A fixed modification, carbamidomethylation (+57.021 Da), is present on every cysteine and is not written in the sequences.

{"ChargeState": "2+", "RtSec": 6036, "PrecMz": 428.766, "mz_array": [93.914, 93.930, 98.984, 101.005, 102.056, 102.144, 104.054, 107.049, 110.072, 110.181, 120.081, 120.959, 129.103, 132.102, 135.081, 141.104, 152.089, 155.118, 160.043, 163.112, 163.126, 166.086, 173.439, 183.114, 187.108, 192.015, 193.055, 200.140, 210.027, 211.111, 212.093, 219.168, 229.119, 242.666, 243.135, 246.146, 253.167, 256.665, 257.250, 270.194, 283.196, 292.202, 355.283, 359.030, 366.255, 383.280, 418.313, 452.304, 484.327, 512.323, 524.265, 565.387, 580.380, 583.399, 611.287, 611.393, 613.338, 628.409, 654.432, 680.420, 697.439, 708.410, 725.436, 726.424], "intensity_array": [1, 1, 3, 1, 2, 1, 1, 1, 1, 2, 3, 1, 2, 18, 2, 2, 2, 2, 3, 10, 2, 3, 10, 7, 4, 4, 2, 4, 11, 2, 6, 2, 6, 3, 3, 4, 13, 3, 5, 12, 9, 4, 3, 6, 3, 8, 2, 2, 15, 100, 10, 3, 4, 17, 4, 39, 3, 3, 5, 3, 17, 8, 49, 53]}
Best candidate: LRLEVNL - 0.95
Mods: none
Formula: C38H69N11O11
Monoisotopic mass: 855.5178 Da
Bonds covered: 5 of 6
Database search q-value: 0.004
Protein's organism: Homo sapiens
Measured neutral mass: 855.517 Da
Stretches of unproven order: L1-R2
Annotation: 102.056 (E immonium); 132.102 (y1); 229.119 (y2-NH3); 243.135 (int(LE)); 246.146 (y2); 253.167 (b2-NH3); 256.665 (b4^2+); 270.194 (b2); 355.283 (a3); 366.255 (b3-NH3); 383.280 (b3); 484.327 (a4); 512.323 (b4); 583.399 (a5); 611.393 (b5); 697.439 (a6); 708.410 (b6-NH3); 725.436 (b6); 726.424 (y6-NH3)

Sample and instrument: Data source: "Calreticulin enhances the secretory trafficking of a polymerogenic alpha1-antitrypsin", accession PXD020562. Derived from Homo sapiens. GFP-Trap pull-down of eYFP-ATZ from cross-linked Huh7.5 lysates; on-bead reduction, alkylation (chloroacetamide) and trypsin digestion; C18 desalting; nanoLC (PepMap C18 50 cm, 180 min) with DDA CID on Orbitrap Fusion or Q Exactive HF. Experimental condition: strain: Huh7.5; material: hepatoma cells; treatment: transfected with eYFP-ATZ; extract: GFP-Trap pull-down of eYFP-ATZ. Enzymatic digestion was performed using trypsin. Fragmentation by HCD.